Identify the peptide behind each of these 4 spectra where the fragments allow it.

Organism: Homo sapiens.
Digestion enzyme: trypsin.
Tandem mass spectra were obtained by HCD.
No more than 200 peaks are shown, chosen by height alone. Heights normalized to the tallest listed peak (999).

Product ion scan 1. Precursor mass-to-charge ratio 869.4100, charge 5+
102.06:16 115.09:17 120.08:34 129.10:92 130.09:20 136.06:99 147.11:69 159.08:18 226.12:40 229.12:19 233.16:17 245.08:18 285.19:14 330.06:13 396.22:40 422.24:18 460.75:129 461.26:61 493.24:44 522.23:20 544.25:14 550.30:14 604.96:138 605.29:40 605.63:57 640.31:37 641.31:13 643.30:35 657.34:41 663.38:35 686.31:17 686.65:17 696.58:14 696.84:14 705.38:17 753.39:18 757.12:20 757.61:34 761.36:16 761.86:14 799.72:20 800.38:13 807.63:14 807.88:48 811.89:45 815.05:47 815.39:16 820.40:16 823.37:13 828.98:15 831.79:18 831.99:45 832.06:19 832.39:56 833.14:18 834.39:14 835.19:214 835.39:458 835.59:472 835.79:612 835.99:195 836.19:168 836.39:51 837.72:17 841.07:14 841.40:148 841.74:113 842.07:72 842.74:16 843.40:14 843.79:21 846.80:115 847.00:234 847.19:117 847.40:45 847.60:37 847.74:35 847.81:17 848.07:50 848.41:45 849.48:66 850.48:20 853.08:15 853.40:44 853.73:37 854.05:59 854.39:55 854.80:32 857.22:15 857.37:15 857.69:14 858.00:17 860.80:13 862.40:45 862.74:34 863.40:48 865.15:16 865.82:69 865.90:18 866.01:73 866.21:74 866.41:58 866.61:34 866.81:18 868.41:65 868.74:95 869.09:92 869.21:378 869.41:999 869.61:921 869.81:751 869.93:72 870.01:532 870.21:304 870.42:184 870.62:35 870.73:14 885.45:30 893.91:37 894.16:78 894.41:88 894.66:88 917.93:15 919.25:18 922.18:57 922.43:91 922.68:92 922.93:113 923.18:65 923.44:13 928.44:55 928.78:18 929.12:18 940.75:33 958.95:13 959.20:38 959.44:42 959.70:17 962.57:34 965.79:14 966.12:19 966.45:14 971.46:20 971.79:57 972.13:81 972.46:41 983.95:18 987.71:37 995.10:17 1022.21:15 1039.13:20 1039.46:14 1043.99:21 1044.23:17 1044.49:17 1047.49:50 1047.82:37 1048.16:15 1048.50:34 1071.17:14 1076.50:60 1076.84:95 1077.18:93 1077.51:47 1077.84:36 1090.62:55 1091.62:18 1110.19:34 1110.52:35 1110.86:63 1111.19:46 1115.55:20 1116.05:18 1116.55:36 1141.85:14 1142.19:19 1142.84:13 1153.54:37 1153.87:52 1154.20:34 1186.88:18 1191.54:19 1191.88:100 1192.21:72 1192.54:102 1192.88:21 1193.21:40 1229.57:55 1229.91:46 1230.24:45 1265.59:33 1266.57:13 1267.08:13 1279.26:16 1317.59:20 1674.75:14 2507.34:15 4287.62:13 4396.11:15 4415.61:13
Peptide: LGPQNFIDETSDIEN[Deamidated]LLKEEEDYKEENNDSKETSGALK
ID confidence: 0.30
Runners-up: LGPQNFIDETSDIENLLKEEEDYKEENN[Deamidated]DSKETSGALK - 0.25; LGPQNFIDETSDIENLLKEEEDYKEEN[Deamidated]NDSKETSGALK - 0.25; LGPQNFIDETSDIENLLKEEEDYKEENNDSKETSGALK at M+1 - 0.15
Protein match: Ribosome biogenesis protein BMS1 homolog (BMS1, Q14692)
Identified fragments (first sequence): 869.41 -> precursor^5 | 869.61 -> precursor^5 isotope | 869.81 -> precursor^5 2nd isotope | 835.79 -> y36^5 2nd isotope | 870.01 -> precursor^5 3rd isotope | 835.59 -> y36^5 isotope | 835.39 -> y36^5 | 847.00 -> y37^5 isotope | 835.99 -> y36^5 3rd isotope | 604.96 -> y16+++ | 460.75 -> y9++ | 847.19 -> y37^5 2nd isotope | 846.80 -> y37^5 | 1192.54 -> y31+++ 2nd isotope | 1191.88 -> y31+++ | 129.10 -> y1-H2O | 972.13 -> y25+++ isotope | 866.21 -> precursor-NH3^5 isotope | 866.01 -> precursor-NH3^5 | 1192.21 -> y31+++ isotope | 147.11 -> y1 | 865.82 -> precursor-H2O^5 | 461.26 -> y9++ isotope | 866.41 -> precursor-NH3^5 2nd isotope | 971.79 -> y25+++ | 605.63 -> y16+++ 2nd isotope | 1229.57 -> y32+++ | 1153.87 -> y30+++ isotope | 815.05 -> y21+++ | 1229.91 -> y32+++ isotope | 847.40 -> y37^5 3rd isotope | 1230.24 -> y32+++ 2nd isotope | 493.24 -> b5-NH3 | 657.34 -> b6 | 972.46 -> y25+++ 2nd isotope | 605.29 -> y16+++ isotope | 396.22 -> b4 | 640.31 -> b6-NH3 | 1153.54 -> y30+++ | 643.30 -> y17+++ | 866.61 -> precursor-NH3^5 3rd isotope | 120.08 -> immonium F | 1154.20 -> y30+++ 2nd isotope | 885.45 -> b8 | 1192.88 -> y31+++ 3rd isotope | 1317.59 -> b12 | 130.09 -> y1-NH3 | 1115.55 -> b10 | 1142.19 -> b29+++ isotope | 753.39 -> b7-NH3 | 686.65 -> y18+++ isotope | 705.38 -> y7 | 686.31 -> y18+++ | 102.06 -> immonium E | 815.39 -> y21+++ isotope | 761.36 -> y14++ | 761.86 -> y14++ isotope | 1674.75 -> b15 | 696.84 -> y13++ | 1141.85 -> b29+++ | 641.31 -> b6-NH3 isotope
Likely also present: EFNEEGALSVLQQFK [z=2] - 422.24 -> y3 | 550.30 -> y4 | 663.38 -> y5 | 849.48 -> y7 | 962.57 -> y8 | 1090.62 -> y10

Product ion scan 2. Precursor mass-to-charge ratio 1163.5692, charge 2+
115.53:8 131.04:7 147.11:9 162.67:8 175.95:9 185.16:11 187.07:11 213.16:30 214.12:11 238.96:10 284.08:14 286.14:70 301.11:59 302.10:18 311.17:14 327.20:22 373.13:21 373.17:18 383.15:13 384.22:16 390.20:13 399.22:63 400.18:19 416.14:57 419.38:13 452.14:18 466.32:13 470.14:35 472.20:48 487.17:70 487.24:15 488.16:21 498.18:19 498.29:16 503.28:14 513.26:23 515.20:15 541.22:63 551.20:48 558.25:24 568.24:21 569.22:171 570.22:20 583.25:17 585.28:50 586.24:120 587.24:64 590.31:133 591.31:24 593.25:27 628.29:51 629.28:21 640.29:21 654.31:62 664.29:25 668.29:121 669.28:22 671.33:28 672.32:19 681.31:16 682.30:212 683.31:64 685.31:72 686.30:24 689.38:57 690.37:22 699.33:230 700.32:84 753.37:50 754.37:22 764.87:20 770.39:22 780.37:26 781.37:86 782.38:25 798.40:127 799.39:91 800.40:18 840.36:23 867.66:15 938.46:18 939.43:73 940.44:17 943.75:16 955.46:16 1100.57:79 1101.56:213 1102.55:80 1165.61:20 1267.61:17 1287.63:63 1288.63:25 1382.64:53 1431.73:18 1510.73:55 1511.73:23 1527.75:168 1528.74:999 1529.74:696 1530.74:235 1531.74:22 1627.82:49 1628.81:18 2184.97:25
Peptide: IVNGEDAVPGSWPWQ[Deamidated]VSLQDK
ID confidence: 0.99
Formula: C105H156N26O34
Identified fragments: 1528.74 -> y13 | 1529.74 -> y13 isotope | 1530.74 -> y13 2nd isotope | 699.33 -> b7 | 1101.56 -> y9 | 682.30 -> b7-NH3 | 590.31 -> y5 | 798.40 -> b8 | 781.37 -> b8-NH3 | 1102.55 -> y9 isotope | 286.14 -> internal DAV | 683.31 -> b7-NH3 isotope | 1287.63 -> y10 | 301.11 -> internal NGE | 689.38 -> y6 | 416.14 -> internal NGED | 1510.73 -> y13-H2O | 628.29 -> b6 | 1627.82 -> y14 | 213.16 -> b2 | 671.33 -> a7 | 782.38 -> b8-NH3 isotope | 1288.63 -> y10 isotope | 1511.73 -> y13-H2O isotope | 1531.74 -> y13 3rd isotope | 327.20 -> b3 | 764.87 -> y13++ | 400.18 -> internal VNGE | 373.17 -> y3-NH3 | 302.10 -> internal GED | 1628.81 -> y14 isotope | 384.22 -> b4 | 681.31 -> b7-H2O | 503.28 -> y4 | 284.08 -> internal GED-H2O | 390.20 -> y3 | 185.16 -> a2 | 214.12 -> internal VN | 187.07 -> internal GE | 147.11 -> y1

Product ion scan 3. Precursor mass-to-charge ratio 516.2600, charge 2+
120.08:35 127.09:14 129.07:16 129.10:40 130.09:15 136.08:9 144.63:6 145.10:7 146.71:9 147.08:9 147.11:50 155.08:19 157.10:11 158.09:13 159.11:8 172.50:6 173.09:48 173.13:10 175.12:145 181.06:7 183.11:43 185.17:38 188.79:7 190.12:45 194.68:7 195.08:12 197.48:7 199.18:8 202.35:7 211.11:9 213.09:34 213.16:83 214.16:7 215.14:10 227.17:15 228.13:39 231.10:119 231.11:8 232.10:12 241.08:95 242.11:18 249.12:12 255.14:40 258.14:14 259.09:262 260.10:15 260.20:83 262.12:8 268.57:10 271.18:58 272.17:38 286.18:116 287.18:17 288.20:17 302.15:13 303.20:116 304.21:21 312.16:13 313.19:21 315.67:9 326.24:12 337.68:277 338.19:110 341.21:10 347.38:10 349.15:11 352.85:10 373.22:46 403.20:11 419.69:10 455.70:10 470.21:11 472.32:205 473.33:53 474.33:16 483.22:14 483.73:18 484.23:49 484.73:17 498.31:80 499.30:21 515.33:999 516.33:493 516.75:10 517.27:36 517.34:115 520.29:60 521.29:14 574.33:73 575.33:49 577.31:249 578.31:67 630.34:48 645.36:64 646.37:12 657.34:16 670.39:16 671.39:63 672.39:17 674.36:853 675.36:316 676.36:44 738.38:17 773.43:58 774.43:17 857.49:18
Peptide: EQ[Deamidated]VPGFTPR
ID confidence: 0.99
Formula: C46H70N12O15 | Protein match: C-1-tetrahydrofolate synthase, cytoplasmic (MTHFD1, P11586)
Identified fragments: 674.36 -> y6 | 675.36 -> y6 isotope | 337.68 -> y6++ | 259.09 -> b2 | 577.31 -> y5 | 175.12 -> y1 | 231.10 -> a2 | 338.19 -> y6++ isotope | 241.08 -> b2-H2O | 578.31 -> y5 isotope | 520.29 -> y4 | 773.43 -> y7 | 373.22 -> y3 | 676.36 -> y6 2nd isotope | 255.14 -> y2-NH3 | 272.17 -> y2 | 120.08 -> immonium F | 155.08 -> internal PG | 774.43 -> y7 isotope | 657.34 -> y6-NH3 | 260.10 -> b2 isotope | 127.09 -> internal PG-CO | 302.15 -> internal PGF | 158.09 -> y1-NH3 | 232.10 -> a2 isotope | 249.12 -> internal FT | 403.20 -> internal PGFT | 231.11 -> internal FT-H2O

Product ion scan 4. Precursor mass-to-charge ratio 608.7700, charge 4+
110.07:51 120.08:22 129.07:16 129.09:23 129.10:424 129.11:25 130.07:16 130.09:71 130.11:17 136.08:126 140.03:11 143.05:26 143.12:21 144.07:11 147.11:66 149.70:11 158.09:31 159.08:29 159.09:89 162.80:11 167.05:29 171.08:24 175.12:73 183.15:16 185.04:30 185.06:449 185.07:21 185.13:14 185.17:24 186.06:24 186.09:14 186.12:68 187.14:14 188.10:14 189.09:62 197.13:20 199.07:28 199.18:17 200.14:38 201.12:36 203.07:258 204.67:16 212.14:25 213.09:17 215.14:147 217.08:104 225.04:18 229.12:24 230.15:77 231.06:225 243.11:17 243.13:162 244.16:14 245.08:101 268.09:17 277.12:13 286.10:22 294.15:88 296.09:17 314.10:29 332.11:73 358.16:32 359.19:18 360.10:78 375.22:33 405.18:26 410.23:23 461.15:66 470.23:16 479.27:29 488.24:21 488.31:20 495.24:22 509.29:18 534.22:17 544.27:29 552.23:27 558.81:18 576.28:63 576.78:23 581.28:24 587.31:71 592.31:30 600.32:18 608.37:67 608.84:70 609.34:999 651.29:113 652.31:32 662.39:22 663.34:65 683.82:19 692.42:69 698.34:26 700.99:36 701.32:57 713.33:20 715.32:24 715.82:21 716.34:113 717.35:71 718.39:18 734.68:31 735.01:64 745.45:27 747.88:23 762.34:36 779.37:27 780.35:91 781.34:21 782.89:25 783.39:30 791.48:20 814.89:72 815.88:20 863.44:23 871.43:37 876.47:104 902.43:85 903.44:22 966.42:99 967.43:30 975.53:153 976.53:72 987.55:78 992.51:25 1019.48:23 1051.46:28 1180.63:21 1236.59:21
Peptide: DDTDDEIAKYDGKWEVEEM[Oxidation]K
ID confidence: 0.90
Formula: C103H154N24O42S | Protein match: Calnexin (CANX, P27824)
Identified fragments: 129.10 -> y1-H2O | 203.07 -> a2 | 231.06 -> b2 | 136.08 -> immonium Y | 716.34 -> y6-CH4SO | 966.42 -> y7 | 780.35 -> y6 | 159.09 -> immonium W | 294.15 -> y2 | 902.43 -> y7-CH4SO | 360.10 -> internal DDE | 230.15 -> y2-CH4SO | 332.11 -> b3 | 814.89 -> y13++ | 130.09 -> y1-NH3 | 717.35 -> y6-CH4SO isotope | 587.31 -> y5-CH4SO | 147.11 -> y1 | 461.15 -> internal TDDE | 576.28 -> y9++ | 701.32 -> y17+++ isotope | 871.43 -> y14++ | 700.99 -> y17+++ | 762.34 -> y6-H2O | 358.16 -> internal DEI | 967.43 -> y7 isotope | 783.39 -> y13-CH4SO++ isotope | 314.10 -> b3-H2O | 544.27 -> y9-CH4SO++ | 552.23 -> y4 | 779.37 -> y12++ | 405.18 -> y3-H2O | 782.89 -> y13-CH4SO++ | 715.32 -> y11++ | 581.28 -> y14+++ | 576.78 -> y9++ isotope | 903.44 -> y7-CH4SO isotope | 715.82 -> y11++ isotope | 359.19 -> y3-CH4SO | 534.22 -> y4-H2O | 277.12 -> y2-NH3